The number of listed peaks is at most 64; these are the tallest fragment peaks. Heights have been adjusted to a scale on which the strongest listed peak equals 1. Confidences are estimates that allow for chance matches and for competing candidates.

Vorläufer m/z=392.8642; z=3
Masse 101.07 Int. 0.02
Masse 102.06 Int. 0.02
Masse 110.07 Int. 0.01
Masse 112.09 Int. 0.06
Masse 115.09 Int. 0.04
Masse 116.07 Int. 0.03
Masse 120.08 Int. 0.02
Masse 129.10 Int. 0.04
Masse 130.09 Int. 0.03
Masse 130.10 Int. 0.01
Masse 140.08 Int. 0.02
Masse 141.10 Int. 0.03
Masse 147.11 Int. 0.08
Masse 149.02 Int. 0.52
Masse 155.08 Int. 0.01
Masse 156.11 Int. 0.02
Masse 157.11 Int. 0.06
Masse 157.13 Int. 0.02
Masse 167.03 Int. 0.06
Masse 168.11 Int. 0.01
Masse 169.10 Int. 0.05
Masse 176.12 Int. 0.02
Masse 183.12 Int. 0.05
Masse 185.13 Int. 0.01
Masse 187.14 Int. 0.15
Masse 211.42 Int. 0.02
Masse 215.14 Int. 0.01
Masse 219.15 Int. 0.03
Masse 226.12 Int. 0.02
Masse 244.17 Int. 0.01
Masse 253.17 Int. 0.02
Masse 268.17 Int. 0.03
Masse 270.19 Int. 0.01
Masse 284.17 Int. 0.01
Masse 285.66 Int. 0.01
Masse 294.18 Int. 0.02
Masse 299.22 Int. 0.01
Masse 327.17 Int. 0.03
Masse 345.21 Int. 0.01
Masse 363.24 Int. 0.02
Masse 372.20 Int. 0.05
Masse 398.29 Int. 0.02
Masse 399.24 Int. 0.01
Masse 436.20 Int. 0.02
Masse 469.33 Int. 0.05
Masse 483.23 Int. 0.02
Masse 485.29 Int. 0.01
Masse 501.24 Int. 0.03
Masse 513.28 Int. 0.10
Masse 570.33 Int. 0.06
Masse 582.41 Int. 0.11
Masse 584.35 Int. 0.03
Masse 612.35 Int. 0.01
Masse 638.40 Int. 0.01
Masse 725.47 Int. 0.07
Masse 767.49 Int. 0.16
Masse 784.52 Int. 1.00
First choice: IRENVENM[Oxidation]R [0.90]
Monoisotopic mass: 1175.5717 Da
Error: -0.8 ppm
Matched intensity: 12%
Backbone bonds with an ion: 4 of 8
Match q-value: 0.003
From protein: Chorismate synthase (aroC, P31104)
Residues: 376-384
Taxon: Bacillus subtilis
Neutral mass: 1175.571 Da
Order taken from the database: I1-E3, N7-R9
Explained peaks:
102.06 → imm(E)
112.09 → imm(R-NH3)
157.11 → y1-H2O
253.17 → b2-NH3
372.20 → y3-CH4SO
399.24 → b3
436.20 → y3
485.29 → a4
501.24 → y4-CH4SO
513.28 → b4
584.35 → a5
612.35 → b5

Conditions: Species: Bacillus subtilis subsp. subtilis str. 168. The digesting enzyme was trypsin. The instrument in this experiment was Q Exactive.